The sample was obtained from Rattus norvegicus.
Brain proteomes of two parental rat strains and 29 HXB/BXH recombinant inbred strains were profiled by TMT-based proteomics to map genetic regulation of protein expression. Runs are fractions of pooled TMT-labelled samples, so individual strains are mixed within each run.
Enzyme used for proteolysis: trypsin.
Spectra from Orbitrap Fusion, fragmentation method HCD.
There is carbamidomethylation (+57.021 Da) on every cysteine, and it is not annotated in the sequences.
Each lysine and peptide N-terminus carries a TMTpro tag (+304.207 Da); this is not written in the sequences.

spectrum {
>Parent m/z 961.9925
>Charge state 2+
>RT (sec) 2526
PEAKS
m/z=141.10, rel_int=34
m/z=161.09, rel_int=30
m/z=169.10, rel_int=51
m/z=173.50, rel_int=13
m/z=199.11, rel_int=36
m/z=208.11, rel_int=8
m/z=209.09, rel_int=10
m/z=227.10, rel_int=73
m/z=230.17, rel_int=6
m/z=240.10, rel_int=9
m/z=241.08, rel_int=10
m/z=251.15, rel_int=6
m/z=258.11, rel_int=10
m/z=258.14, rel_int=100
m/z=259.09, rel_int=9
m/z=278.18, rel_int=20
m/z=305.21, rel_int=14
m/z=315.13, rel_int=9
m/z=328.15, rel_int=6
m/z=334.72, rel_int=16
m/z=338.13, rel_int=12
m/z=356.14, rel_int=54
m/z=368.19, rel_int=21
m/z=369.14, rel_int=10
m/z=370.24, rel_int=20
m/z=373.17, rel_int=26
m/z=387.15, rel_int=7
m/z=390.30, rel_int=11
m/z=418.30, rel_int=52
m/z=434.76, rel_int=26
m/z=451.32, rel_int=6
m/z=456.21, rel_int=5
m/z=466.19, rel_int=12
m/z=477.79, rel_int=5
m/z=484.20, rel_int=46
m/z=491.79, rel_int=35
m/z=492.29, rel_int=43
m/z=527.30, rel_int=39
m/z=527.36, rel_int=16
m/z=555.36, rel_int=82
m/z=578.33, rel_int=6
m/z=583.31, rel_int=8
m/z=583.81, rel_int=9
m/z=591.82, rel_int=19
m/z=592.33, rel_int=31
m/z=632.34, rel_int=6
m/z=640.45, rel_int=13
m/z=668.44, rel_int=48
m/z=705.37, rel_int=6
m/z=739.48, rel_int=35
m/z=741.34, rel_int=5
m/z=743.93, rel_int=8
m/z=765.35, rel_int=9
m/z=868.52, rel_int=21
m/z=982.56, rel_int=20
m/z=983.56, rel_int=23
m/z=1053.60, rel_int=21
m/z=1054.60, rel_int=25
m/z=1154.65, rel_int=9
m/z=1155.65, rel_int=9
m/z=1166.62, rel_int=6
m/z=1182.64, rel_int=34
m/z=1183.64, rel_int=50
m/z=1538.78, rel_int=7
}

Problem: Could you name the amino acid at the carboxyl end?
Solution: Alanine, i.e. A.

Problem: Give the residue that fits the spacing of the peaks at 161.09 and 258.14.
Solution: They sit 97.05 apart, and that matches proline (P) (residue mass 97.05).

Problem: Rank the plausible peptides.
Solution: LHLAENAEPEEQPAA
Reliability: almost certain, 99%

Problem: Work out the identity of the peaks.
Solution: 161.09 [y2], 258.14 [y3], 741.34 [y7], 418.30 [b1], 555.36 [b2], 668.44 [b3], 739.48 [b4], 868.52 [b5], 982.56 [b6], 1053.60 [b7], 527.30 [b7^2], 1182.64 [b8], 591.82 [b8^2], 368.19 [y4-18], 583.31 [b8-17^2], 390.30 [a1], 527.36 [a2], 640.45 [a3], 1154.65 [a8], 315.13 [int AEN], 338.13 [int EPE-18], 356.14 [int EPE], 369.14 [int EEQ-18], 387.15 [int EEQ], 484.20 [int PEEQ], 305.21 [intact tag], 583.81 [b8-17^2 M+1], 983.56 [b6 M+1], 1054.60 [b7 M+1], 1155.65 [a8 M+1], 1183.64 [b8 M+1]

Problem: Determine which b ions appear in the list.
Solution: b1, b2, b3, b4, b5, b6, b7 and b8.